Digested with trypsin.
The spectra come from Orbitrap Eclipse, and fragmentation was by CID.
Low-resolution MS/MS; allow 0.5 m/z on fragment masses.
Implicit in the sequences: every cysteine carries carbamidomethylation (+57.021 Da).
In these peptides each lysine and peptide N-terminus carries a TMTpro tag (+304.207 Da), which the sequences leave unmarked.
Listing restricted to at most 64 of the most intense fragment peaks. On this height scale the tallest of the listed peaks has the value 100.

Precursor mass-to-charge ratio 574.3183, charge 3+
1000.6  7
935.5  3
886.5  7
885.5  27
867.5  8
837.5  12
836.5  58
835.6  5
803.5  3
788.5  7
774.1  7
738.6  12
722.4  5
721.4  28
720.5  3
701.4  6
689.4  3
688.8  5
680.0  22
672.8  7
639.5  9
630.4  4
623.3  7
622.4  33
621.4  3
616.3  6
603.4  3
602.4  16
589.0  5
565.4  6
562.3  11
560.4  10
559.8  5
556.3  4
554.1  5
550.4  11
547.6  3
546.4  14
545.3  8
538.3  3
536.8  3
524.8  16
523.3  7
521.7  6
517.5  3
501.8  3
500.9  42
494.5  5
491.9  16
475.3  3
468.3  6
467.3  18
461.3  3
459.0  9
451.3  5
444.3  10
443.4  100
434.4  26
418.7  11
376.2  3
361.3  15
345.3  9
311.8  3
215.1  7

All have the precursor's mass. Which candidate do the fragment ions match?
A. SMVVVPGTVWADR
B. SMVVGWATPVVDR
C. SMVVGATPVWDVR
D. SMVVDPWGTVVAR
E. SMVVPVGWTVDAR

Result: D, SMVVDPWGTVVAR. Matched b and y ions stand at 9 for A, 6 for B, 6 for C, 14 for D and 7 for E.

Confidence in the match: 99%
Marked peaks:
443.4 → y8^2
836.5 → b5
500.9 → y9^2
622.4 → b3
721.4 → b4
885.5 → y8
434.4 → y8-18^2
680.0 → b10-18^2
467.3 → b6^2
491.9 → y9-18^2
602.4 → y6
361.3 → b4^2
837.5 → b5 13C
738.6 → b11^2
418.7 → b5^2
550.4 → y10^2
444.3 → y4
560.4 → b7^2
345.3 → y3
639.5 → b9^2
545.3 → y5
867.5 → y8-18
1000.6 → y9
886.5 → y8 13C
774.1 → b12^2
523.3 → b2
623.3 → b3 13C
788.5 → y7
589.0 → b8^2
722.4 → b4 13C
630.4 → b9-18^2
603.4 → y6 13C